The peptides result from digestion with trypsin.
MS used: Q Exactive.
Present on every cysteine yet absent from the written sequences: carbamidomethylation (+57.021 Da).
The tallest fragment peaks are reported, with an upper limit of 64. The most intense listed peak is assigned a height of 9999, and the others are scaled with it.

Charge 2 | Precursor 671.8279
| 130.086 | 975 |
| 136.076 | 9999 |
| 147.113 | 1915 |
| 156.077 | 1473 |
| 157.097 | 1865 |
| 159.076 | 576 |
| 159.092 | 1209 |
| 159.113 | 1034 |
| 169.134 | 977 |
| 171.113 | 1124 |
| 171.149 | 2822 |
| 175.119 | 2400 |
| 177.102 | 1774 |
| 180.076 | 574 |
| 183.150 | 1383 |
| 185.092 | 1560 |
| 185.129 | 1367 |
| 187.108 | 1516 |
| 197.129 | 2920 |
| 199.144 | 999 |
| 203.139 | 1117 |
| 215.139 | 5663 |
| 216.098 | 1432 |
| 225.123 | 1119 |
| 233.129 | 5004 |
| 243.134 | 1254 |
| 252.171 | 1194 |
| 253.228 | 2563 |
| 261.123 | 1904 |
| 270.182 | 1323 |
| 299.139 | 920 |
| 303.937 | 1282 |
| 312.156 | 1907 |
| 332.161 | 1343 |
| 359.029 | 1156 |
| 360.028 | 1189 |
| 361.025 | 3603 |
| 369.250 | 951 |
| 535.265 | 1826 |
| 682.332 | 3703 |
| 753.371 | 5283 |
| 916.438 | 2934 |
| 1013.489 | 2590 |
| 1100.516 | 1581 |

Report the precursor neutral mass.
1341.641 Da, from (m/z − 1.00728) × 2.

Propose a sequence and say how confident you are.
1. EISPYAFSCIR [99%]

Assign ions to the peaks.
136.076 (immonium Y); 157.097 (internal SP-CO); 175.119 (y1); 185.092 (internal SP); 215.139 (a2); 225.123 (b2-H2O); 233.129 (internal PY-CO); 243.134 (b2); 261.123 (internal PY); 312.156 (b3-H2O); 332.161 (internal PYA); 535.265 (y4); 682.332 (y5); 753.371 (y6); 916.438 (y7); 1013.489 (y8); 1100.516 (y9)

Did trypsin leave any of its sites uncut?
Zero.

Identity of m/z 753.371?
The m/z 753.371 peak is y6, meaning the last 6 residues (AFSCIR), charge 1+.

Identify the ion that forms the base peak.
m/z 136.076: immonium Y, the immonium ion of tyrosine.

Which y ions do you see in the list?
y1, y4, y5, y6, y7, y8 and y9.